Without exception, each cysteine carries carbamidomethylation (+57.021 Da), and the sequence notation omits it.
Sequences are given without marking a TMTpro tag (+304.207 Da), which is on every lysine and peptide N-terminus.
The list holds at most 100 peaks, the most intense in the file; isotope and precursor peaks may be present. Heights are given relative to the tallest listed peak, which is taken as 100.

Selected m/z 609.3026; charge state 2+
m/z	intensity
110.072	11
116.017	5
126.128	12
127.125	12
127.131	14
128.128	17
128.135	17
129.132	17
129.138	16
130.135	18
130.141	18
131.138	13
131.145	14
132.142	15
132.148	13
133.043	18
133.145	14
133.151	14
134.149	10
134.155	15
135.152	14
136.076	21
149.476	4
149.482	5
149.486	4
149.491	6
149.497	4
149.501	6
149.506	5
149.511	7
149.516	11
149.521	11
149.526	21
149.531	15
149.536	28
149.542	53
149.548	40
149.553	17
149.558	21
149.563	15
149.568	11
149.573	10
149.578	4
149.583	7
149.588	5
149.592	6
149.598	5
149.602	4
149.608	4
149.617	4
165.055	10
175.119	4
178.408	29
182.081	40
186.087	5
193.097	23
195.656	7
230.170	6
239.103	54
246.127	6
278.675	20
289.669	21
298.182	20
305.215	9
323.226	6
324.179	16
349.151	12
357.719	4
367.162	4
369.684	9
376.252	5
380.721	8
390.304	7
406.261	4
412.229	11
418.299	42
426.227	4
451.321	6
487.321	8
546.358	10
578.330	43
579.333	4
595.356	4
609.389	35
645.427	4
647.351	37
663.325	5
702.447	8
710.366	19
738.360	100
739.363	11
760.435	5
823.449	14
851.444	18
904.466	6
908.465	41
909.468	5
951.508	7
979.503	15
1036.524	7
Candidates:
- ICCIGAGY (confidence 99%)
Calculated monoisotopic mass: 1216.5905 Da
Share of listed intensity explained: 52%
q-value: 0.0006
Taxon: Homo sapiens
Measured neutral mass: 1216.591 Da
Order taken from the database: none
Annotation:
126.13: reporter
127.13: reporter
127.13: reporter
128.13: reporter
128.14: reporter
129.13: reporter
129.14: reporter
130.14: reporter
130.14: reporter
131.14: reporter
131.15: reporter
132.14: reporter
132.15: reporter
133.04: imm C(cam)
133.15: reporter
133.15: reporter
134.15: reporter
134.16: reporter
135.15: reporter
136.08: imm Y
182.08: y1
186.09: internal GAG
239.10: y2
305.22: tag ion
349.15: y4-H2O
367.16: y4
390.30: a1
418.30: b1
578.33: b2
579.33: b2 isotope
710.37: a3
738.36: b3
739.36: b3 isotope
823.45: a4
851.44: b4
908.47: b5
909.47: b5 isotope
951.51: a6
979.50: b6
1036.52: b7

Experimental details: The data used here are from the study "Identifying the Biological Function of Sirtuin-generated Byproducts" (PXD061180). This one is from Homo sapiens. Sample conditions: strain: HCT116; material: cell lysate; extract: soluble fraction after 48-58 °C heat gradient; multiplexed treatments: water control, O-acetyl-ADP-ribose, ADP-ribose, nicotinamide, NAD, AMP (1 mM each). The digest was prepared with trypsin. Mass spectrometer Orbitrap Fusion Lumos, fragmentation HCD.